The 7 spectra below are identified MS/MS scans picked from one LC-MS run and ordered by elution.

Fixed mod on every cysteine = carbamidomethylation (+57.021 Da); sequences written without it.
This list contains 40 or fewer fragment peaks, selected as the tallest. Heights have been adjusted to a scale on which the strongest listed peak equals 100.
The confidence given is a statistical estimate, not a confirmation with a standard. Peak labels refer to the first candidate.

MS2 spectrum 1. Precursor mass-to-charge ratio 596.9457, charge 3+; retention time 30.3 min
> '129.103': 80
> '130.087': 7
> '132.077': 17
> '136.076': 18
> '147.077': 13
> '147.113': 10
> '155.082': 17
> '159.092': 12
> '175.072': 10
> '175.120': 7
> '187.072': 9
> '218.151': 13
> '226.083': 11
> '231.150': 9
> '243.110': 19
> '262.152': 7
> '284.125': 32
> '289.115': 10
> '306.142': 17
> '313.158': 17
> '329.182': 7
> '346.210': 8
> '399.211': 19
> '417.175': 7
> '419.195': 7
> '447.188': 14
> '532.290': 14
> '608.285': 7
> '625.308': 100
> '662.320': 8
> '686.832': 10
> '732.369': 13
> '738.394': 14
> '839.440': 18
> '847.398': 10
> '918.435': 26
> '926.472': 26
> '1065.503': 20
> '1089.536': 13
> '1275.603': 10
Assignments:
y1	175.120
y2	262.152
y3	399.211
y5	625.308
y5 2+	313.158
y6	738.394
y7	839.440
y8	926.472
y9	1089.536
y11	1275.603
y12 2+	686.832
b2	175.072
b3	289.115
b4	417.175
y5-NH3	608.285
a2	147.077
internal-PG	155.082
internal-GE	187.072
internal-NQ	243.110
internal-PGE	284.125
internal-PGEY	447.188
imm. Y	136.076
Top hit: SSNQPGEYSTLPEHSR, near certain
Probably co-isolated: KFADAEWQAK, charge 2, m/z 597.30; its peaks: y1 147.113, y2 218.151, y3 346.210, y4 532.290, b6 662.320, y6 732.369, y7 847.398, y8 918.435, y9 1065.503

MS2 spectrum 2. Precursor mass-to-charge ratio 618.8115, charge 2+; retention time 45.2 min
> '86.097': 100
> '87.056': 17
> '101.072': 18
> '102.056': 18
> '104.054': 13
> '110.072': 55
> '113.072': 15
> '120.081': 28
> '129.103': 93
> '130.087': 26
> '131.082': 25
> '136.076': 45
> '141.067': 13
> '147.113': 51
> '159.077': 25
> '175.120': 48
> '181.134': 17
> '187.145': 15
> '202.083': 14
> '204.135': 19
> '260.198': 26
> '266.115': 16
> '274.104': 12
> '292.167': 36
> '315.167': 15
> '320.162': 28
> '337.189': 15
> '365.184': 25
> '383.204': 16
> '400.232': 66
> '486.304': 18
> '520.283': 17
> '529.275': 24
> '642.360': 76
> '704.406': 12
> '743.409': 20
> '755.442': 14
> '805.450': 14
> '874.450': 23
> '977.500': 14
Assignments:
y1	147.113
y2	260.198
y4	520.283
y6	704.406
y7	805.450
y9	977.500
b2	159.077
y1-H2O	129.103
y1-NH3	130.087
b2-H2O	141.067
a2	131.082
internal-TGD	274.104
imm. L/I	86.097
imm. E	102.056
imm. M	104.054
Top hit: ASTGDTAIMEIK, near certain

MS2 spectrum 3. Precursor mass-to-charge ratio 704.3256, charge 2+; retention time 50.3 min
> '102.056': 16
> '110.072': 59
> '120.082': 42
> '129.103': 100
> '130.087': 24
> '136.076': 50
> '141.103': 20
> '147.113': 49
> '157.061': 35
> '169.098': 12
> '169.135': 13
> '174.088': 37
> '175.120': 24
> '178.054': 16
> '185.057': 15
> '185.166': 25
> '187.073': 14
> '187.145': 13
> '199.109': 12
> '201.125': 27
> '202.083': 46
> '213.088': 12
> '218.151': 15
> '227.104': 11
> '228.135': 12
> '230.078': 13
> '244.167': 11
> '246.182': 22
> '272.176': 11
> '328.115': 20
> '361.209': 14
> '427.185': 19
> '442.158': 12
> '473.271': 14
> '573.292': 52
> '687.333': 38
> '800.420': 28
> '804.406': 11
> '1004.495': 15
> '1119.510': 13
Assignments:
y1	147.113
y2	246.182
y3	361.209
y5	573.292
y6	687.333
y7	800.420
b2	202.083
y1-H2O	129.103
y1-NH3	130.087
b2-NH3	185.057
a2	174.088
internal-PDD	328.115
internal-PDDV	427.185
internal-NPDD	442.158
imm. F	120.082
Top hit: NSSDGFINPDDVK, near certain

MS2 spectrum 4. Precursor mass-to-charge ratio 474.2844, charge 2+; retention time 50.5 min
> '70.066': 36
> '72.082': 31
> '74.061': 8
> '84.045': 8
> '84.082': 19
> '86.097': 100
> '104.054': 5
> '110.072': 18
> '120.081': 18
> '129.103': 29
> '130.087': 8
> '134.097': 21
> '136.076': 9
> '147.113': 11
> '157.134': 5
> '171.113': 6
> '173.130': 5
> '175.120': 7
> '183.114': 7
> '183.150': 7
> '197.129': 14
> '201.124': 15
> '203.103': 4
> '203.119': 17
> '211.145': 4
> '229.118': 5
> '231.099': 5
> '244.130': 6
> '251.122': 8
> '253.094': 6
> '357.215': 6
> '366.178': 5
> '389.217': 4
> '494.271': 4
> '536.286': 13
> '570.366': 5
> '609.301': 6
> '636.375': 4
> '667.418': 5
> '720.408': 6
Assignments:
y1	147.113
y6	636.375
y1-H2O	129.103
y1-NH3	130.087
a1	74.061
a2	171.113
internal-PI-CO	183.150
internal-PI	211.145
imm. P	70.066
imm. V	72.082
imm. K-NH3	84.082
imm. L/I	86.097
imm. F	120.081
Top hit: TPIVSFVGK, very likely

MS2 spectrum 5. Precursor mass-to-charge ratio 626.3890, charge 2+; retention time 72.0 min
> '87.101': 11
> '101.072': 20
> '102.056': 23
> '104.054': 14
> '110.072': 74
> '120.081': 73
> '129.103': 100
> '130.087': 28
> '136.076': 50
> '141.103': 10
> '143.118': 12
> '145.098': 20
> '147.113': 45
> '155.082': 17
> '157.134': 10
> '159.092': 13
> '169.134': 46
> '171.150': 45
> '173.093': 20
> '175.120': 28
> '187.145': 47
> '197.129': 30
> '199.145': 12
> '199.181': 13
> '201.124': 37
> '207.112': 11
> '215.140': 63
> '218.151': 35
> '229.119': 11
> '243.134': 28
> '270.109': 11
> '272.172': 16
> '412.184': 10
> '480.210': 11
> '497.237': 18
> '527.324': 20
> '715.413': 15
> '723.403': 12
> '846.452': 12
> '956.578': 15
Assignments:
y1	147.113
y2	218.151
y9	956.578
y10 2+	527.324
b2	199.145
y1-H2O	129.103
y1-NH3	130.087
y2-NH3	201.124
a2	171.150
internal-PGD	270.109
internal-PGDNL	497.237
Top hit: VVPGDNLILIAK, very likely

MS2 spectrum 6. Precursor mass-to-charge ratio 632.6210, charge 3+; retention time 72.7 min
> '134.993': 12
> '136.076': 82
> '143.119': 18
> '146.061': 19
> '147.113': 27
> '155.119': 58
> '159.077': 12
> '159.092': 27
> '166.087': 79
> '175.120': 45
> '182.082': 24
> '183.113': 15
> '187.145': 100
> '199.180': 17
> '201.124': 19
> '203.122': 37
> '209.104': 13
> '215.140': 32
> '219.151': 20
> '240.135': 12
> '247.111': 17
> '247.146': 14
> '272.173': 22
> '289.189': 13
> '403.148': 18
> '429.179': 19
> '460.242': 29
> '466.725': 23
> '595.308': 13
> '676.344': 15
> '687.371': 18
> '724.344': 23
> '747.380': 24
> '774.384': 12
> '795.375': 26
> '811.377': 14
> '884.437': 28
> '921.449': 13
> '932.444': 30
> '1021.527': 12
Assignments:
y1	175.120
y5	595.308
y6	724.344
y7	795.375
y8	932.444
y8 2+	466.725
b2	247.111
b2-CH4SO	183.113
imm. W	159.092
Top hit: VM[Oxidation]W[Oxidation]DTDAIHAEAFAMR, very likely

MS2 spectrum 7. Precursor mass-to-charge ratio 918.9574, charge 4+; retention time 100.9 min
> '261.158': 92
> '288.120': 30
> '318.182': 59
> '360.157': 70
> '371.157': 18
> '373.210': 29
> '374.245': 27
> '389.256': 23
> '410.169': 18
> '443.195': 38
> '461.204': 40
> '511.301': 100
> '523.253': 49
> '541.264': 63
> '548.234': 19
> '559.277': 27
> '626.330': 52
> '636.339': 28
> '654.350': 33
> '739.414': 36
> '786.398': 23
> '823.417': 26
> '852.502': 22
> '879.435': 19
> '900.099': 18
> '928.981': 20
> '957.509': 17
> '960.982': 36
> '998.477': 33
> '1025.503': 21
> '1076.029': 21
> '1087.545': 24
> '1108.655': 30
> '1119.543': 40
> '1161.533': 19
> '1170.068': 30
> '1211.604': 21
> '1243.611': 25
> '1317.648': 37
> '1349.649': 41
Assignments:
y2	261.158
y3	374.245
y4	511.301
y5	626.330
y6	739.414
y7	852.502
y9	1108.655
y14 2+	823.417
y16 2+	960.982
y17 2+	1025.503
y18 2+	1076.029
y19 2+	1119.543
y20 2+	1170.068
y21 2+	1243.611
y23 2+	1349.649
y23 3+	900.099
y31 4+	879.435
b6	559.277
y16-CH4SO 2+	928.981
y19-CH4SO 2+	1087.545
y21-CH4SO 2+	1211.604
y23-CH4SO 2+	1317.648
b4-H2O	371.157
b6-H2O	541.264
b7-H2O	654.350
b10-H2O	957.509
internal-TEG	288.120
internal-IFG	318.182
internal-PDF	360.157
internal-PDFT	461.204
internal-PDFTS	548.234
Top hit: GTTEGLIFGVPDFTSTEFQSSM[Oxidation]TDKQIIDHINK, near certain

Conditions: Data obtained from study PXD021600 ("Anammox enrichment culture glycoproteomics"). The study's record names Candidatus Kuenenia stuttgartensis and Candidatus Brocadia sapporoensis. Experimental condition: material: enrichment culture biomass. Cleaved with trypsin. Spectra were acquired by HCD fragmentation; the instrument was Q Exactive.